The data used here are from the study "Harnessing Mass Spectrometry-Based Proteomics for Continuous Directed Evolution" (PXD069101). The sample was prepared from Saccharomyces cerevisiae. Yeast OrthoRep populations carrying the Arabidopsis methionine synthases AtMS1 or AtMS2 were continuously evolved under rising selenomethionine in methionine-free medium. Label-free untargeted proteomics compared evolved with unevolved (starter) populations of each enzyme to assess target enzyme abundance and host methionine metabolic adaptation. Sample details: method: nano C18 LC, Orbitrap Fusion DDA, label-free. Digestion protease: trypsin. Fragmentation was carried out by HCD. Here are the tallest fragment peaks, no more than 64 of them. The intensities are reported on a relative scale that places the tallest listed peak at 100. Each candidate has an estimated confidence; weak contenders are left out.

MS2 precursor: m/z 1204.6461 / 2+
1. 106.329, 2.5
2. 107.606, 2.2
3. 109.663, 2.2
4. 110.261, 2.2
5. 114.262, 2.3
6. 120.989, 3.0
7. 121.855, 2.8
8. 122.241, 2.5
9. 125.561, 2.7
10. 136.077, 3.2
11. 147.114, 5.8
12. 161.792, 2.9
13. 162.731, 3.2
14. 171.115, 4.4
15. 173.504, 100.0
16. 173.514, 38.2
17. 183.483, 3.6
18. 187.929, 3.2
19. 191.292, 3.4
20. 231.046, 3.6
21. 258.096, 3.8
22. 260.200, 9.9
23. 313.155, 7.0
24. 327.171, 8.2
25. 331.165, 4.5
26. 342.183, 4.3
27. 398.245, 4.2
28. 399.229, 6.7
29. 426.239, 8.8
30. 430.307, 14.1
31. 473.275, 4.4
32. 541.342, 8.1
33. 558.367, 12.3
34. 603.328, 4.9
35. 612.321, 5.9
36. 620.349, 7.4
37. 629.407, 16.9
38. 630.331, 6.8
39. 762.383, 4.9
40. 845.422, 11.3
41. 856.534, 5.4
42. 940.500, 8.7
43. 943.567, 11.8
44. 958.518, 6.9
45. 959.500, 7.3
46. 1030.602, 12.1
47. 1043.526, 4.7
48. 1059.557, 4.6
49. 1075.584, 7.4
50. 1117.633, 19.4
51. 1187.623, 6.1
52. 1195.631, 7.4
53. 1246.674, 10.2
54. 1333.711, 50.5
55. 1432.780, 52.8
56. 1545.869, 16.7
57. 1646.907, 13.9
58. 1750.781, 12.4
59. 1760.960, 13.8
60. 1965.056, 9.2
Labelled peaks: 1432.78 = y14, 1333.71 = y13, 1117.63 = y11, 629.41 = y6, 1545.87 = y15, 430.31 = y4, 1646.91 = y16, 1760.96 = y17, 558.37 = y5, 1030.60 = y10, 943.57 = y9, 845.42 = b9-H2O, 1246.67 = y12, 260.20 = y2, 1965.06 = y19, 426.24 = b5-H2O, 327.17 = b4-H2O, 541.34 = y5-NH3, 1075.58 = b11, 959.50 = b10-NH3, 958.52 = b10-H2O, 630.33 = b7-H2O, 147.11 = y1, 856.53 = y8, 762.38 = b8, 331.17 = int GSSV, 171.12 = b2
Peptide candidates:
1. IGSSVGFNTIVSESSSNLAQGILK: 99%
Modified residues: none | Chemical formula: C104H174N28O37 | Intensity explained: 56% | Bond coverage: 17 of 23 | Protein's organism: Saccharomyces cerevisiae